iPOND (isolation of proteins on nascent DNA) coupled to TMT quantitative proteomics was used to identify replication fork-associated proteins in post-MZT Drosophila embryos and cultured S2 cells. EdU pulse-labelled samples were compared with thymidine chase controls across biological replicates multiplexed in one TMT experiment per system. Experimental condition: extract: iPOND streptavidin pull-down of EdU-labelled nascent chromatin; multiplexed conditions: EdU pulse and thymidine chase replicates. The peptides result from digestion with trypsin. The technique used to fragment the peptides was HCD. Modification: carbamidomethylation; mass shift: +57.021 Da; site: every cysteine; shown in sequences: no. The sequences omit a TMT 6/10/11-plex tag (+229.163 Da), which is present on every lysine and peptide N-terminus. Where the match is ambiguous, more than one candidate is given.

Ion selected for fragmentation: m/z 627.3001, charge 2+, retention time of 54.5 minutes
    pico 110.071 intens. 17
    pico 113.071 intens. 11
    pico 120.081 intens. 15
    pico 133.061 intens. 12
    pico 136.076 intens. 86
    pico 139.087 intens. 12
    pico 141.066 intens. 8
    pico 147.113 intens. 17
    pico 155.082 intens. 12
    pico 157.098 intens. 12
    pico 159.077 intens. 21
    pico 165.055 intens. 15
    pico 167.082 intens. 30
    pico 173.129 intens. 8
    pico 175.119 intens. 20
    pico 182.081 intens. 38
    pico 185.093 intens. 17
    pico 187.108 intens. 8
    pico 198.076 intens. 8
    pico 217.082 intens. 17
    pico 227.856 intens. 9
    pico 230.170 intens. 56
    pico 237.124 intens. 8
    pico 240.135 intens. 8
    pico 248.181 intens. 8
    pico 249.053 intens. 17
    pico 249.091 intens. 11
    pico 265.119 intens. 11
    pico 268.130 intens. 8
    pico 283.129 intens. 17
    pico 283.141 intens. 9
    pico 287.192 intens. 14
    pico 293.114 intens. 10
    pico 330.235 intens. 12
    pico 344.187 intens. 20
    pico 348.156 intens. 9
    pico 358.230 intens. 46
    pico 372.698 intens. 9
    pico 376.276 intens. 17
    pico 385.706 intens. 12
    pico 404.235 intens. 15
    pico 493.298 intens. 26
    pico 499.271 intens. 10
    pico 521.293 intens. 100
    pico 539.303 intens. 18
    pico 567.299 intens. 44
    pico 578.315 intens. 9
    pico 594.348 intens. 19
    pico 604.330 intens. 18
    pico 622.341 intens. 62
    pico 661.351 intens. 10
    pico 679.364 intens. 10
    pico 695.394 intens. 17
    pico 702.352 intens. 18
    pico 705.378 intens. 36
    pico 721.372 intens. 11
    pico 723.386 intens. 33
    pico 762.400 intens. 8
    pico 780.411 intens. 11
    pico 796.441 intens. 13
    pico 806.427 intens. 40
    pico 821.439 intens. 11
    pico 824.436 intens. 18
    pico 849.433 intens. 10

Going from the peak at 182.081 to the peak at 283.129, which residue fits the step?
The spacing comes out at 101.048. That corresponds to threonine (T), residue mass 101.048.

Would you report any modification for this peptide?
Yes (oxidation on M7).

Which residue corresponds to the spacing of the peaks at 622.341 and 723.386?
gap=101.045; residue=threonine (T); residue mass=101.048

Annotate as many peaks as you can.
136.076	immonium Y
182.081	y1+
230.170	tag ion
249.091	int. TM[Oxidation]
265.119	y2-H2O+
283.129	y2+
287.192	b1+
330.235	a2+
358.230	b2+
493.298	a3+
521.293	b3+
594.348	a4+
604.330	b4-H2O+
622.341	b4+
695.394	a5+
705.378	b5-H2O+
723.386	b5+
796.441	a6+
806.427	b6-H2O+
824.436	b6+

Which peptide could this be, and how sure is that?
1. GAYTTTM[Oxidation]TY (very high, 99%)

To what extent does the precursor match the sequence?
Theoretical m/z = 627.2997, thus error = +0.6 ppm.

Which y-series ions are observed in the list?
y1 and y2.

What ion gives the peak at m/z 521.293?
m/z 521.293 is b3+: the first 3 residues (GAY), charge 1+.